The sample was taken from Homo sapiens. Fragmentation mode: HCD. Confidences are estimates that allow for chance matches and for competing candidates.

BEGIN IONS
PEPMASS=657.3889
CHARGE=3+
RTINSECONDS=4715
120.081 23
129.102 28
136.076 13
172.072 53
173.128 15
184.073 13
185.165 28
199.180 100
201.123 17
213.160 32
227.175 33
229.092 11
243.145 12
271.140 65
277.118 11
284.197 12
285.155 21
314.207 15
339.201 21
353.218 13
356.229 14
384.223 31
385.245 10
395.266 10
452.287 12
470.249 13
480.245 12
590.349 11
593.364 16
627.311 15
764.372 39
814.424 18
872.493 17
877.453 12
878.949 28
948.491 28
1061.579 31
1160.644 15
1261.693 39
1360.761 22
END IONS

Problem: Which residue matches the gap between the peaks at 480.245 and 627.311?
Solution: A gap of 147.066 fits phenylalanine (F), residue mass 147.068.

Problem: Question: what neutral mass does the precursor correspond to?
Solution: 1969.145 Da. Working: subtract the proton mass 1.00728 from the m/z, then multiply by 3.

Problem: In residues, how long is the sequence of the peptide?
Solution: Its length is 18 residues.

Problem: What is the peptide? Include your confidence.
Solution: LLGNVLVTVLAIHFGKEF - 99%

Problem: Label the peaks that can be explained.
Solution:
mz,ion
199.180,a2
271.140,int(GNV)
172.072,int(GN)
1261.693,y11
764.372,y6
227.175,b2
213.160,int(VL)
1061.579,y9
384.223,int(LGNV)
185.165,int(VL-CO)
948.491,y8
120.081,Imm-F
1360.761,y12
285.155,int(LGN)
872.493,y16²⁺
201.123,int(VT)
593.364,b6-NH3
314.207,int(LVT)
627.311,y5
1160.644,y10
173.128,int(VT-CO)
470.249,int(HFGK)
480.245,y4
284.197,b3
877.453,y7
277.118,y2-H2O
385.245,int(TVLA)

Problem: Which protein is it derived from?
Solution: Hemoglobin subunit gamma-2 (HBG2, P69892), residues 106 to 123 (other genes whose proteins hold it: 1).